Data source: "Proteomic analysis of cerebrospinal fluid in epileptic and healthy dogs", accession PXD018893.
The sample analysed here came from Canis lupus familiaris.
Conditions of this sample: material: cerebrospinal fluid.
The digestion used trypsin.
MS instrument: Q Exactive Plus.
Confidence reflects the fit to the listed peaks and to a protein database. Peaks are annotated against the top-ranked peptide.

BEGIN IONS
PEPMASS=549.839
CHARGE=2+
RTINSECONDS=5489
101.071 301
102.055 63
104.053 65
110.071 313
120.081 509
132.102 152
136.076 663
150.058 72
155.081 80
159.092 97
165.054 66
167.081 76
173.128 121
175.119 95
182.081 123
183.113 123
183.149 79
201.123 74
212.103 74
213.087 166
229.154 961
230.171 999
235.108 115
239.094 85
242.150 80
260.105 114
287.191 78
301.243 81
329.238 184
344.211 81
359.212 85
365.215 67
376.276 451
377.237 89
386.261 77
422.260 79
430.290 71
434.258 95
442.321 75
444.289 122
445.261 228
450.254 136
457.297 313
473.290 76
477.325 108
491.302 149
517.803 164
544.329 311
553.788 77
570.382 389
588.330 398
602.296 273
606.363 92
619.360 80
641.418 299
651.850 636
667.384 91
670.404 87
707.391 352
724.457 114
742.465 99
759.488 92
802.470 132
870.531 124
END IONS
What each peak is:
132.102	y1
229.154	y2
329.238	b1
386.261	b2
457.297	b3
570.382	b4
641.418	b5
742.465	b6
870.531	b7
724.457	b6-H2O
301.243	a1
242.150	int(GAL)
101.071	Q immonium
230.171	cleaved tag
Peptide candidates:
#1 [TMT6plex]-VGALATQPL, 0.99
PTMs: a TMT 6/10/11-plex tag on the N-terminus
Intensity explained: 34%
Backbone bonds with an ion: 8 of 8
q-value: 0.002
Specificity: one end was not made by the enzyme
Residues whose order the peaks leave open: none